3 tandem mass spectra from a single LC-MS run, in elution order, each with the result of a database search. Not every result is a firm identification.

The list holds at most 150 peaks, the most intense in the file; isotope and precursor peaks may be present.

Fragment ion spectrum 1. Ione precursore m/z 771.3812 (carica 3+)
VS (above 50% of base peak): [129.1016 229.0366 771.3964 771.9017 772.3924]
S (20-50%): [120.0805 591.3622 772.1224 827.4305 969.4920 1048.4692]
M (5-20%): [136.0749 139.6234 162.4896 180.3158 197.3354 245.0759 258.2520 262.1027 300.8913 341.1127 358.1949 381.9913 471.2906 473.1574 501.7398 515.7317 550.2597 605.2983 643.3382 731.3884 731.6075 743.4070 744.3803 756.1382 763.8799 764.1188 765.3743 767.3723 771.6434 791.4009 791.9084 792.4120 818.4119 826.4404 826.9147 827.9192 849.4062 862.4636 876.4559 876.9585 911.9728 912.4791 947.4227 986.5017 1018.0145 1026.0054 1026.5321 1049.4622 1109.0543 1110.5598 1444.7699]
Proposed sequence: KQTIGN(deam)SC(cam)GTIGLIHAVANNQD (prob. 0.85)
Molecular formula: C95H158N30O35S
Calculated monoisotopic mass: 2311.1227 Da
Error: -0.4 ppm
Protein's organism: Homo sapiens
Measured neutral mass: 2311.122 Da
Annotated peaks: 120.0805 [b2-H2O++]; 245.0759 [y2-NH3]; 262.1027 [y2]; 471.2906 [b4]; 473.1574 [y4-NH3]; 515.7317 [b10-H2O++]; 643.3382 [b6]; 765.3743 [p-H2O+++]; 791.4009 [b15++]; 791.9084 [b15++ iso1]; 792.4120 [b15++ iso2]; 818.4119 [b16-NH3++]; 826.9147 [b16++]; 876.4559 [b17++]; 876.9585 [b17++ iso1]; 911.9728 [b18++]; 912.4791 [b18++ iso1]; 947.4227 [b9]; 1026.0054 [b20++]; 1048.4692 [b10]

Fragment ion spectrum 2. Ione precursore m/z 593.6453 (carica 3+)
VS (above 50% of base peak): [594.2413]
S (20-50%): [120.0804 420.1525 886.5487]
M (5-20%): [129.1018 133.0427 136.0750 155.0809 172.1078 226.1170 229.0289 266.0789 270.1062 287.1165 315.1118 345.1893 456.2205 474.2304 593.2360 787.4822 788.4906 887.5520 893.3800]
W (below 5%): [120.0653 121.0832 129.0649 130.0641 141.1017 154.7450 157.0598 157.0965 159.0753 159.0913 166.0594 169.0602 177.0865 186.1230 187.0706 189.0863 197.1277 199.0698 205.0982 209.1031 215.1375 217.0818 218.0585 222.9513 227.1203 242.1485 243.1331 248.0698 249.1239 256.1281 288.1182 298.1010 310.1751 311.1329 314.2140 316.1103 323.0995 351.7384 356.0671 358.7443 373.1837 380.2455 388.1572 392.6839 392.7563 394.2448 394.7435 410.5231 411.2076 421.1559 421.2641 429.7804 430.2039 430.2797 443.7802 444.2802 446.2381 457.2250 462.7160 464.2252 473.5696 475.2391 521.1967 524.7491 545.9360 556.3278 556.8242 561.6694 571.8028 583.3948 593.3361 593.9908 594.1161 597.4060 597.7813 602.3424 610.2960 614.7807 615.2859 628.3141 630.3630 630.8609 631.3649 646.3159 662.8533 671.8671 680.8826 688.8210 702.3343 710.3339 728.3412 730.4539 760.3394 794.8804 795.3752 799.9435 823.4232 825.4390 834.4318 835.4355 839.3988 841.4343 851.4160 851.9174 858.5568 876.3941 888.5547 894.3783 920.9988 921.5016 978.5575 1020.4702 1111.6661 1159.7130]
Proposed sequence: GKKGVLFGVPGAFTPGC(cam)S (prob. 0.85)
Molecular formula: C81H127N21O22S
Calculated monoisotopic mass: 1777.9185 Da
Error: -2.5 ppm
Measured neutral mass: 1777.914 Da
Annotated peaks: 120.0804 [Imm-F]; 121.0832 [Imm-F iso1]; 133.0427 [Imm-C(cam)]; 186.1230 [b2]; 226.1170 [int PGA]; 227.1203 [int PGA iso1]; 248.0698 [y2-H2O]; 256.1281 [int TPG]; 266.0789 [y2]; 314.2140 [b3]; 315.1118 [int PGC(cam)]; 323.0995 [y3]; 373.1837 [int PGAF]; 394.2448 [b8++]; 394.7435 [b8++ iso1]; 420.1525 [y4]; 421.1559 [y4 iso1]; 443.7802 [b9++]; 444.2802 [b9++ iso1]; 474.2304 [int PGAFT]; 521.1967 [y5]; 556.3278 [b12++]; 556.8242 [b12++ iso1]; 583.3948 [b6]; 671.8671 [b14-NH3++]; 730.4539 [b7]; 787.4822 [b8]; 788.4906 [b8 iso1]; 858.5568 [a9]; 886.5487 [b9]; 887.5520 [b9 iso1]; 888.5547 [b9 iso2]; 893.3800 [y9]; 894.3783 [y9 iso1]; 1111.6661 [b12]

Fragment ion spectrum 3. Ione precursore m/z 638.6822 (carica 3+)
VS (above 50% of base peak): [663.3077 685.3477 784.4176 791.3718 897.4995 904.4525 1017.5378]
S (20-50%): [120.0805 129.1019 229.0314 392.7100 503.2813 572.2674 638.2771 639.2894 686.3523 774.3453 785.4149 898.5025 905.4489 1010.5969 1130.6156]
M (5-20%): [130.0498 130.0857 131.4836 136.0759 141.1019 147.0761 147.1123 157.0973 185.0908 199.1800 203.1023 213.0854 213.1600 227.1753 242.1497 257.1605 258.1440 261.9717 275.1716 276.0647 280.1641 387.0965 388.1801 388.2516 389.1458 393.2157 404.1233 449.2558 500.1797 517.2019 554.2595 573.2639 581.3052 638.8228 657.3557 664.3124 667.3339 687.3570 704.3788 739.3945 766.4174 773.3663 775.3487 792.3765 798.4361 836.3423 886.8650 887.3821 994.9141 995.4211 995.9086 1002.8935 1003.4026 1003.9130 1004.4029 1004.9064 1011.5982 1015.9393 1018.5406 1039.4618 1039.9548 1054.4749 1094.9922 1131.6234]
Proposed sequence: KSD(cam)PSIVLLLQC(cam)DIQK (prob. 0.40); else (cam)-KSDPSIVLLLQC(cam)DIQK (prob. 0.25); else K(cam)SDPSIVLLLQC(cam)DIQK (prob. 0.05)
The site of the modification is ambiguous.
Measured neutral mass: 1913.025 Da
Annotated peaks (best match): 129.1019 [y1-H2O]; 130.0857 [y1-NH3]; 147.1123 [y1]; 157.0973 [int PS-CO]; 185.0908 [int PS]; 199.1800 [int LL-CO]; 213.1600 [int IV]; 227.1753 [int LL]; 242.1497 [int LQ]; 257.1605 [y2-H2O]; 258.1440 [y2-NH3]; 275.1716 [y2]; 276.0647 [int C(cam)D]; 388.1801 [b3]; 388.2516 [y3]; 389.1458 [int C(cam)DI]; 392.7100 [b7++]; 393.2157 [b7++ iso1]; 404.1233 [int QC(cam)D]; 449.2558 [b8++]; 503.2813 [y4]; 517.2019 [int LQC(cam)D]; 554.2595 [b5-H2O]; 572.2674 [b5]; 657.3557 [a6]; 663.3077 [y5]; 664.3124 [y5 iso1]; 667.3339 [b6-H2O]; 685.3477 [b6]; 686.3523 [b6 iso1]; 687.3570 [b6 iso2]; 766.4174 [b7-H2O]; 773.3663 [y6-H2O]; 774.3453 [y6-NH3]; 775.3487 [y6-NH3 iso1]; 784.4176 [b7]; 785.4149 [b7 iso1]; 791.3718 [y6]; 792.3765 [y6 iso1]; 897.4995 [b8]; 898.5025 [b8 iso1]; 904.4525 [y7]; 905.4489 [y7 iso1]; 1010.5969 [b9]; 1011.5982 [b9 iso1]; 1017.5378 [y8]; 1018.5406 [y8 iso1]; 1130.6156 [y9]; 1131.6234 [y9 iso1]

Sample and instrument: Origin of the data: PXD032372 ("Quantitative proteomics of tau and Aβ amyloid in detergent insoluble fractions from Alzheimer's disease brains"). The sample was prepared from Homo sapiens. Conditions of this sample: material: frontal cortex; clinical group: Alzheimer's disease. For digestion, Lys-N was used. The instrument was Orbitrap Eclipse, and the fragmentation method was HCD.